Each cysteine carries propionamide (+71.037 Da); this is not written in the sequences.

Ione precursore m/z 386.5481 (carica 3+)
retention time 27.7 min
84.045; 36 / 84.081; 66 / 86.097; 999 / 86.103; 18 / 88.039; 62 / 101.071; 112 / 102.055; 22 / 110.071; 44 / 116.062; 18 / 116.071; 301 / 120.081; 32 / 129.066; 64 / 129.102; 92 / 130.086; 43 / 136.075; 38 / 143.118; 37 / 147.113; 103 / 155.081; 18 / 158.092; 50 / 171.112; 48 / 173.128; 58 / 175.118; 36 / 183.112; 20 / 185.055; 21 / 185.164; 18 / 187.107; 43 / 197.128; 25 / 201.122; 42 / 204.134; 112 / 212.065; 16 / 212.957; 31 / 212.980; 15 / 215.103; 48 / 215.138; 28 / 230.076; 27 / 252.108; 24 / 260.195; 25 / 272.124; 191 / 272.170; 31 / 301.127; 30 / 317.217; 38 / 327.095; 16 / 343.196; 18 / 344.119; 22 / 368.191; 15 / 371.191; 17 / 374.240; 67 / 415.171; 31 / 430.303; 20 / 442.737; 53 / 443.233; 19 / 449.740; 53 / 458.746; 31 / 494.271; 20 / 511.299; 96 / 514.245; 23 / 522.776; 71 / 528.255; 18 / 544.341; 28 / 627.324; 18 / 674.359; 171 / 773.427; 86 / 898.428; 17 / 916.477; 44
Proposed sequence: IGAE[+14.0157]VYHNLK
Posterior probability: 90%
PTMs: methylation on E4 | Error: -1.4 ppm | Bond coverage: 9 of 9 | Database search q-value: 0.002 | Protein match: Alpha-enolase (ENO1, Q9XSJ4) | Protein positions: 184-193 | Protein's organism: Bos taurus | Neutral mass: 1156.622 Da
Fragment assignments:
- imm(K-NH3), 84.081
- imm(L/I), 86.097
- internal GA-CO, 101.071
- imm(H), 110.071
- internal GA, 129.066
- y1-H2O, 129.102
- y1-NH3, 130.086
- imm(Y), 136.075
- a2, 143.118
- y1, 147.113
- b2, 171.112
- internal AE[+14.0157]-CO, 187.107
- internal AE[+14.0157], 215.103
- internal HN, 252.108
- y2, 260.195
- internal GAE[+14.0157], 272.124
- internal YH, 301.127
- internal GAE[+14.0157]V, 371.191
- y3, 374.240
- internal YHN, 415.171
- y7-H2O++, 449.740
- y7++, 458.746
- y8++, 494.271
- y4, 511.299
- y9++, 522.776
- internal YHNL, 528.255
- y5, 674.359
- y6, 773.427
- b8, 898.428
- y7, 916.477

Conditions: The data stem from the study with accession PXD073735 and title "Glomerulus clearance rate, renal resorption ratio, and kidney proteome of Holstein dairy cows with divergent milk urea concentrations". The sample is from Bos taurus. Experimental condition: strain: German Holstein; material: kidney cortex and medulla; medium: total mixed ration, 15% crude protein. The sample was digested using trypsin. Instrument used: Q Exactive HF.